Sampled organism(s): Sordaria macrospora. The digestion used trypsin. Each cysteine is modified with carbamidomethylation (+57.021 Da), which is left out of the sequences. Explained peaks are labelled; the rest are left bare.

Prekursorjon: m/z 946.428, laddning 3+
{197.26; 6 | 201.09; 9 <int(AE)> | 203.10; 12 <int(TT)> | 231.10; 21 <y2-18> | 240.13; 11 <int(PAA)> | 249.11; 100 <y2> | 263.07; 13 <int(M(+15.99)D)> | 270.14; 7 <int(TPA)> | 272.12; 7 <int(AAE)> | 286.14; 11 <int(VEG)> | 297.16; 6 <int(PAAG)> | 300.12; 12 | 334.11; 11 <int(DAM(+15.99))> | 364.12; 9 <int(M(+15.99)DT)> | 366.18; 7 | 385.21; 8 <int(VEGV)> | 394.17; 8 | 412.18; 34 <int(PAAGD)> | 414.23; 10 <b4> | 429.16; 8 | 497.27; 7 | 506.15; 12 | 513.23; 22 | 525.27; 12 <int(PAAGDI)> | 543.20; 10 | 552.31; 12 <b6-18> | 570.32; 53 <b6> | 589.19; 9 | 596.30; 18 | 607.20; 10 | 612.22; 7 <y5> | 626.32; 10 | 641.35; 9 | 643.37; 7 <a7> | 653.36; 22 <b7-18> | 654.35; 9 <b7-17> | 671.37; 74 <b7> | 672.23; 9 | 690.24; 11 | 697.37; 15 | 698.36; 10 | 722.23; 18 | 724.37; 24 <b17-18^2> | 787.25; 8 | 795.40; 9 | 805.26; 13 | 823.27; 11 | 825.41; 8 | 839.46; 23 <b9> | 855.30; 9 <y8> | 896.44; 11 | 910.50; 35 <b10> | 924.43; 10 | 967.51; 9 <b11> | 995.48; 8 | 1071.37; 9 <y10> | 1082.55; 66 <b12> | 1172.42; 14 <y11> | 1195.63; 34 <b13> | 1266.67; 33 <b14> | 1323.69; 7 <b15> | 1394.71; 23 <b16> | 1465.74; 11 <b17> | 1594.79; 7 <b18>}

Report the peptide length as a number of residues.
The peptide has 30 residues.

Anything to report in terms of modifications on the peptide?
Yes. Reportable: oxidation on M26.

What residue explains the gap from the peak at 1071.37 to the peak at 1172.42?
The distance between the peaks is 101.05, which fits the residue mass of threonine (T), 101.05.

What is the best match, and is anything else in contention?
GKVEGVTPAAGDIAGAAEATTDGDAM(+15.99)DTTE (confidence 99%)

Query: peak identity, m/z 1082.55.
The ion at m/z 1082.55 is b12, corresponding to the first 12 residues (GKVEGVTPAAGD), charge 1+.

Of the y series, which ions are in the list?
y2, y5, y8, y10 and y11.